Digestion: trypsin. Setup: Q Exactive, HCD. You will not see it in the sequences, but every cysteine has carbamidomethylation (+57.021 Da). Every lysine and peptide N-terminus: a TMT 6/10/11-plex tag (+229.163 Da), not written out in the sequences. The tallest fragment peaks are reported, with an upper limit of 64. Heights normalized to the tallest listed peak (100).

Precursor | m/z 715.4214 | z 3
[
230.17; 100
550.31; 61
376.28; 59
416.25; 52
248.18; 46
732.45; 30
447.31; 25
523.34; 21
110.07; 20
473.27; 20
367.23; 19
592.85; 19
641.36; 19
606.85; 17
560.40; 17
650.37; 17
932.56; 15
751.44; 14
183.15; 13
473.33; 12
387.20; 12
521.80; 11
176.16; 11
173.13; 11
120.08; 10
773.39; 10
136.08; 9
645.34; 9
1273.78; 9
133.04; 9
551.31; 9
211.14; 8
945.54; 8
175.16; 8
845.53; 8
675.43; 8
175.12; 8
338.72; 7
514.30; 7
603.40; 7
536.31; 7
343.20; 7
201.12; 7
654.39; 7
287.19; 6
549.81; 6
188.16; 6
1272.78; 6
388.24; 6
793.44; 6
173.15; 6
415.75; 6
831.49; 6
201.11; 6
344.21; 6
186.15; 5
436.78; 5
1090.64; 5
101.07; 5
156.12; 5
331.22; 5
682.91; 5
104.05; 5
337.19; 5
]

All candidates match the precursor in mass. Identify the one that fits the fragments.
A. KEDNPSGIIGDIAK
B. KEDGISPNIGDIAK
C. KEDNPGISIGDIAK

KEDNPGISIGDIAK, listed as C.

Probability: 99%
Identified fragments: {"230.17": "intact tag", "550.31": "b6²⁺", "376.28": "y1", "416.25": "b3²⁺", "732.45": "y5", "447.31": "y2", "473.27": "b4²⁺", "641.36": "b8-H2O²⁺", "606.85": "b7²⁺", "560.40": "y3", "650.37": "b8²⁺", "932.56": "y7", "521.80": "b5²⁺", "173.13": "internal IS-CO", "945.54": "b4", "845.53": "y6", "675.43": "y4", "201.12": "internal IS", "831.49": "b3"}